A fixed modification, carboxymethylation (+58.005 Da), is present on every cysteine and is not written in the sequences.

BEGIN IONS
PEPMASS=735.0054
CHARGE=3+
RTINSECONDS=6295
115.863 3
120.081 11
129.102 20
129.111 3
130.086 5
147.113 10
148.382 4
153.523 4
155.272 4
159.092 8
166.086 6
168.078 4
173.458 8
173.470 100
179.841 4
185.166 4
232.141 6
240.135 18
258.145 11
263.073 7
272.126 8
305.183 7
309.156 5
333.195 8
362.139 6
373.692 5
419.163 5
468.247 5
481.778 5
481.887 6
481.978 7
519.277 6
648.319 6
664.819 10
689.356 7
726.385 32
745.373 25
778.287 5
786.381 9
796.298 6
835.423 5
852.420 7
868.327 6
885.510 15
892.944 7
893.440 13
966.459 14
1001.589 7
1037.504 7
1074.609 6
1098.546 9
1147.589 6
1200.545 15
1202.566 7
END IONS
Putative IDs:
- GDVM[+15.9949]DVIEKPENDPEWWK 0.99
Modified residues: oxidation on M4
Monoisotopic mass: 2201.9939 Da
Matched intensity: 32%
Cleavages seen: 10 of 17
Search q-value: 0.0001
Order not shown by the fragments: G1-V3, V6-E8, P10-D13
Annotated peaks:
* 129.102 = y1-H2O
* 130.086 = y1-NH3
* 147.113 = y1
* 159.092 = immonium W
* 272.126 = b3
* 333.195 = y2
* 362.139 = int DVM[+15.9949]
* 419.163 = b4
* 519.277 = y3
* 648.319 = y4
* 664.819 = y10(2+)
* 745.373 = y5
* 835.423 = y13(2+)
* 892.944 = y14(2+)
* 893.440 = y14(2+) iso1
* 966.459 = y15(2+)
* 1200.545 = y9

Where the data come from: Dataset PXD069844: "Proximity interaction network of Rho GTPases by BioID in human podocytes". The biological source of the sample is Homo sapiens. Recorded for this sample: material: immortalized podocytes, streptavidin pulldown; treatment: BioID bait Rac1; genotype: nucleotide-free mutant. Enzyme: trypsin. The instrument was Orbitrap Fusion.